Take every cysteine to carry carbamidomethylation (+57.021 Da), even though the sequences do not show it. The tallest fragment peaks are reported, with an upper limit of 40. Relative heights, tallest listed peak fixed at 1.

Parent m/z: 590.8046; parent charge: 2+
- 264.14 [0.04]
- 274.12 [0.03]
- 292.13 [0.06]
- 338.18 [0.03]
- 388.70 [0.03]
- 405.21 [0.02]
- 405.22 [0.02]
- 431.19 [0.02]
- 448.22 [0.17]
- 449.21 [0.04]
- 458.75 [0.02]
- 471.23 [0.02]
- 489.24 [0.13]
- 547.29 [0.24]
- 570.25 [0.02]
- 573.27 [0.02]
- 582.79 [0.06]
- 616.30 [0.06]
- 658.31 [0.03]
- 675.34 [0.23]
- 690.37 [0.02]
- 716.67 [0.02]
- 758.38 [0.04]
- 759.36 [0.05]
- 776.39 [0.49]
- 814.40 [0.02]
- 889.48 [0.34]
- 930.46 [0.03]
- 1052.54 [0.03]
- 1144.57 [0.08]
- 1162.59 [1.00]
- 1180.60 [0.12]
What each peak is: a2 (264.14), b2-H2O (274.12), b2 (292.13), y6(2+) (338.18), y7(2+) (388.70), b3 (405.21), y4-NH3 (431.19), y4 (448.22), b4-NH3 (489.24), y5 (547.29), y6-NH3 (658.31), y6 (675.34), y7-H2O (758.38), y7-NH3 (759.36), y7 (776.39), y8 (889.48), y9 (1052.54), prec (1180.60)
Rank 1: QYITQVTGDR
Certainty: 99%
Next best: none
Elemental formula: C50H81N15O18
Calculated monoisotopic mass: 1179.5884 Da
Error: +5.3 ppm
Matched intensity: 59%
Cleavages seen: 6 of 9
Protein: Uncharacterized protein (A0A6M4B9K2)
Position in protein: 412-421
Measured neutral mass: 1179.595 Da
Order not shown by the fragments: T7-R10

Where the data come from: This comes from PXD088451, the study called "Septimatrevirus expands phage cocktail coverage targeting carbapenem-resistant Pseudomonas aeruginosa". The peptides come from proteins digested with trypsin. Run on timsTOF HT.